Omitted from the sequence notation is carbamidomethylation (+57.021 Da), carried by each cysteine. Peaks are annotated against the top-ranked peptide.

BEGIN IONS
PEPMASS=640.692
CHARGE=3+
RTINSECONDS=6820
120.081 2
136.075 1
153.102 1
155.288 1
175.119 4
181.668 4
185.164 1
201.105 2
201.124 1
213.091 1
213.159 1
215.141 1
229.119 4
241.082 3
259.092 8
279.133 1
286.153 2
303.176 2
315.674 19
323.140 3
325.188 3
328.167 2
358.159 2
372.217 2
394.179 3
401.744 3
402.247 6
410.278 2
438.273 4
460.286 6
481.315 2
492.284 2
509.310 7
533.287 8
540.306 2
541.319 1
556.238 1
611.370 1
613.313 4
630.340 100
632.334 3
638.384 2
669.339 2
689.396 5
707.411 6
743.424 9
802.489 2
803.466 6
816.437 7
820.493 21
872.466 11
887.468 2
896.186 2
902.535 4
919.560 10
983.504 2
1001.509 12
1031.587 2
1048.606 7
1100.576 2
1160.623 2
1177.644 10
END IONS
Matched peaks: [(175.119, "y1"), (303.176, "y2"), (402.247, "y3"), (533.287, "y4"), (630.340, "y5"), (315.674, "y5^2+"), (743.424, "y6"), (372.217, "y6^2+"), (872.466, "y7"), (1001.509, "y8"), (1100.576, "y9"), (509.310, "b5"), (707.411, "b7"), (820.493, "b8"), (919.560, "b9"), (1048.606, "b10"), (1177.644, "b11"), (286.153, "y2-17"), (613.313, "y5-17"), (983.504, "y8-18"), (492.284, "b5-17"), (689.396, "b7-18"), (802.489, "b8-18"), (803.466, "b8-17"), (902.535, "b9-17"), (1031.587, "b10-17"), (1160.623, "b11-17"), (481.315, "a5"), (185.164, "LV-28 internal"), (201.124, "VE-28 internal"), (213.159, "LV internal"), (215.141, "TL internal"), (229.119, "VE internal"), (241.082, "EE-18 internal"), (259.092, "EE internal"), (325.188, "PLN internal"), (328.167, "PMV internal"), (358.159, "VEE internal"), (438.273, "PLNL internal"), (540.306, "PTLVE internal")]
Ranked matches: {"APLNLPTLVEELPMVQR": 0.99}
Explained intensity: 85%
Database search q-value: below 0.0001
Neutral mass: 1919.054 Da
Stretches of unproven order: A1-L5, P6-T7

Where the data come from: Sample species: Mycobacterium tuberculosis H37Rv. Digestion: trypsin. What were the spectra measured on? Orbitrap Eclipse.